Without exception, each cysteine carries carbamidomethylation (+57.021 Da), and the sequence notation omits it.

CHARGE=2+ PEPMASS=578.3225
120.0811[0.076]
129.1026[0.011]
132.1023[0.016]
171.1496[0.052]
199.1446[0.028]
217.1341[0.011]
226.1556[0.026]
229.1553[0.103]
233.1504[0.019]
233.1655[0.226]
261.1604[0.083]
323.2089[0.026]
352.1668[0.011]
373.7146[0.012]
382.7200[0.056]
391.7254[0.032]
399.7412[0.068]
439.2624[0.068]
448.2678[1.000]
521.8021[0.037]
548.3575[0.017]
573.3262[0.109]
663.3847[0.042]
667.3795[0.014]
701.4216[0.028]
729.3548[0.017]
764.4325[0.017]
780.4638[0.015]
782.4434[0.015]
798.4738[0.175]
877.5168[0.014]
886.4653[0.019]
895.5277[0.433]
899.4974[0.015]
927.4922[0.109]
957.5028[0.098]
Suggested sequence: PPKPKDTLM[+15.9949]I 0.80
Matched peaks: y1 (132.10) | b3 (323.21) | b7-H2O^2 (373.71) | b7^2 (382.72) | b8^2 (439.26) | b5 (548.36) | b6 (663.38) | b7 (764.43) | b8 (877.52)

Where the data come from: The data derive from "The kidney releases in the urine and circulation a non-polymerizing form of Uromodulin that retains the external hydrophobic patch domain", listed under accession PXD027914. Sample species: Homo sapiens. Conditions of this sample: method: Orbitrap Fusion Lumos, chymotrypsin digest, EThcD. Peptides were generated by digestion with chymotrypsin. Fragmentation technique: HCD.